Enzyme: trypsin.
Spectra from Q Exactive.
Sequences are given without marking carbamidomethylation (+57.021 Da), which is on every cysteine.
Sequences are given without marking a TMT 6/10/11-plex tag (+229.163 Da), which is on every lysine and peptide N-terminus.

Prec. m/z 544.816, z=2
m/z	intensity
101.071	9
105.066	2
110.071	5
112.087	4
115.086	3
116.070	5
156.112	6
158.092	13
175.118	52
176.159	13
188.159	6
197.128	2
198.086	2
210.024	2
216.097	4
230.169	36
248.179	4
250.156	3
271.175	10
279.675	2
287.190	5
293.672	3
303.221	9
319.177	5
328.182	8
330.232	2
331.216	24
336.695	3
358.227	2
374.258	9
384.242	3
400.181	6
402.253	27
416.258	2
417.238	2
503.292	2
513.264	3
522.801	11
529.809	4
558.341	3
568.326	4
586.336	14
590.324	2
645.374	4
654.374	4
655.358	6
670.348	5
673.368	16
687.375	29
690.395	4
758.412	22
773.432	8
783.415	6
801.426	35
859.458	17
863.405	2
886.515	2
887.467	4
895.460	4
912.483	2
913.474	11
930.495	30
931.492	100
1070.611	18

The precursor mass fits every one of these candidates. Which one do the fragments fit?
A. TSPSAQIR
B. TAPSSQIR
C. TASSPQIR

(B)
b and y ions with a match: 6 for A, 11 for B and 8 for C.

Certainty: 99%
Peaks accounted for: Q immonium 101.071; R-NH3 immonium 112.087; y1-NH3 158.092; y1 175.118; internal SQ-H2O 198.086; internal SQ 216.097; whole tag 230.169; y2-NH3 271.175; a1 303.221; b1 331.216; a2 374.258; b2-H2O 384.242; internal PSSQ 400.181; b2 402.253; y3 416.258; y4 503.292; internal PSSQI 513.264; a4 558.341; b4-H2O 568.326; b4 586.336; y5 590.324; a5 645.374; b5-H2O 655.358; y6-NH3 670.348; b5 673.368; y6 687.375; y7 758.412; a6 773.432; b6-H2O 783.415; b6 801.426